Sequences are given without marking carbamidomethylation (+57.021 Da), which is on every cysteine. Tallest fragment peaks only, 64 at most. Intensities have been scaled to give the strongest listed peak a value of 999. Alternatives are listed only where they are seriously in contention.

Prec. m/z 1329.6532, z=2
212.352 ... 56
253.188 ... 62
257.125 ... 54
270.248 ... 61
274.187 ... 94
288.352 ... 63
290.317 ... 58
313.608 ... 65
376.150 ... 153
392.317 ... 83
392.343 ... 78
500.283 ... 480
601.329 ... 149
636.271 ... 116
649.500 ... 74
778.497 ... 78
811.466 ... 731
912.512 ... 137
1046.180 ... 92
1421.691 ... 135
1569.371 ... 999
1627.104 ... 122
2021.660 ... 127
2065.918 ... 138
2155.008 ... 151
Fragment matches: [(274.187, "y2"), (500.283, "y4"), (811.466, "y7"), (912.512, "y8"), (2155.008, "y18"), (601.329, "b5"), (376.150, "int. PYD"), (636.271, "int. PYDLM[Oxidation]")]
First choice: QVYIPYDLM[Oxidation]VTDYETPITPEVR
Estimated confidence: probable, 90%
Modifications: oxidation on M9
Formula: C121H184N26O39S
Theoretical neutral mass: 2657.2935 Da
Precursor mass error: -0.6 ppm
Explained intensity: 46%
Observed mass: 2657.292 Da

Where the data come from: Sample: Schistosoma mansoni. The study maps the proteins of the esophagus and gut of adult Schistosoma mansoni to find vaccine candidates targeted by protective immunity. Dissected esophageal fragments and male heads were compared by shotgun proteomics with the posterior third of the male body, used as a reference proteome for relative quantification. Recorded for this sample: material: esophageal fragment; time: adult, 45 days after mouse infection. The protein sample was treated with trypsin for digestion.